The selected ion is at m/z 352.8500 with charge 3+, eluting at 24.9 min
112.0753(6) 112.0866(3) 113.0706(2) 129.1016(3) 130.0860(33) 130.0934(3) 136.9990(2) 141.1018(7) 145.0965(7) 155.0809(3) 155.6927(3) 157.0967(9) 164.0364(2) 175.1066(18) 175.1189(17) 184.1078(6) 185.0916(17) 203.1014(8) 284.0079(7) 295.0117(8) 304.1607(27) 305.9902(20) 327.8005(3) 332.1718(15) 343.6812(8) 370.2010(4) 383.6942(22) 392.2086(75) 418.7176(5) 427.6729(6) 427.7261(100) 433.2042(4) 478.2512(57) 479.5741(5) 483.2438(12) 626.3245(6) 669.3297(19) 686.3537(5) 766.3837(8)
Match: TTAPPREER
ID confidence: probable, 90%
Elemental formula: C43H73N15O16
Calculated monoisotopic mass: 1055.5360 Da
Precursor mass error: -7.4 ppm
Matched intensity: 70%
Assigned peaks:
ion	m/z
immonium R-NH3	112.0866
a2	175.1066
y1	175.1189
b2-H2O	185.0916
b2	203.1014
y2	304.1607
y5^2	343.6812
y6-NH3^2	383.6942
y6^2	392.2086
y7-H2O^2	418.7176
y7^2	427.7261
y3	433.2042
y8^2	478.2512
y5-NH3	669.3297
y5	686.3537
y6-NH3	766.3837

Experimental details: The sample originates from Homo sapiens. Fragmentation by HCD.